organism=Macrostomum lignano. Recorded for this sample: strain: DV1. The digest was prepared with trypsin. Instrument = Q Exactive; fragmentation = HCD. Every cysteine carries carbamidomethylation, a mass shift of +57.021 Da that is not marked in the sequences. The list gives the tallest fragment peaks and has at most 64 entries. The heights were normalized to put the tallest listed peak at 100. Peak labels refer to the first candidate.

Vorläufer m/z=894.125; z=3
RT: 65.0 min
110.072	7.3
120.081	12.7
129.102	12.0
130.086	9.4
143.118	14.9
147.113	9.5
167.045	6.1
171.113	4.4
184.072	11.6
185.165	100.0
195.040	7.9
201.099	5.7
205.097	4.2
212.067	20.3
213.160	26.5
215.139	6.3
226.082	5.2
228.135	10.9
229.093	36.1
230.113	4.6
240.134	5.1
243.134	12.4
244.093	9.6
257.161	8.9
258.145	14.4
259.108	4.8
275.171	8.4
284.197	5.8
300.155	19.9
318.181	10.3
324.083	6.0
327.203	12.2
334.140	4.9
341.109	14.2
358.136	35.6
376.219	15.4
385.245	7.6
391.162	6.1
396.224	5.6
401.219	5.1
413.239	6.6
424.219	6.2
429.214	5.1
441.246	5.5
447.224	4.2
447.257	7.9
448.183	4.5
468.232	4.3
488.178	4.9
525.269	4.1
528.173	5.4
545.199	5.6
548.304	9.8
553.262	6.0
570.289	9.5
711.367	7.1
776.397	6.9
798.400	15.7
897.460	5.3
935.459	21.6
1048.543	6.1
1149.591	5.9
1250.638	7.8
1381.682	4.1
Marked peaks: 147.113 y1 +K; 275.171 y2 +Q; 376.219 y3 +T; 447.257 y4 +A; 548.304 y5 +T; 711.367 y6 +Y; 798.400 y7 +S; 935.459 y8 +H; 468.232 y8²⁺; 1048.543 y9 +I; 1149.591 y10 +T; 1250.638 y11 +T; 1381.682 y12 +M; 776.397 y14²⁺ +GL; 897.460 y16²⁺ +LE; 213.160 b2 +VI; 327.203 b3 +N; 441.246 b4 +N; 570.289 b5 +E; 129.102 y1-H2O; 130.086 y1-NH3; 257.161 y2-H2O; 258.145 y2-NH3; 424.219 b4-NH3; 553.262 b5-NH3; 185.165 a2; 143.118 int(GI-CO); 171.113 int(GI); 201.099 int(NN-CO); 205.097 int(FG); 215.139 int(TI); 226.082 int(NE-H2O); 228.135 int(IN); 229.093 int(NN); 230.113 int(TQ); 243.134 int(LE); 244.093 int(NE); 284.197 int(GIL); 300.155 int(LEG); 318.181 int(FGI); 334.140 int(EFG); 358.136 int(NNE); 391.162 int(NEF); 413.239 int(GILE); 447.224 int(EFGI); 448.183 int(NEFG); 110.072 immonium H; 120.081 immonium F
Candidate: VINNEFGILEGLMTTIHSYTATQK, 0.99
Monoisotopic mass: 2679.3578 Da; Share of listed intensity explained: 83%; Cleavages seen: 18 of 23; Precursor neutral mass: 2679.353 Da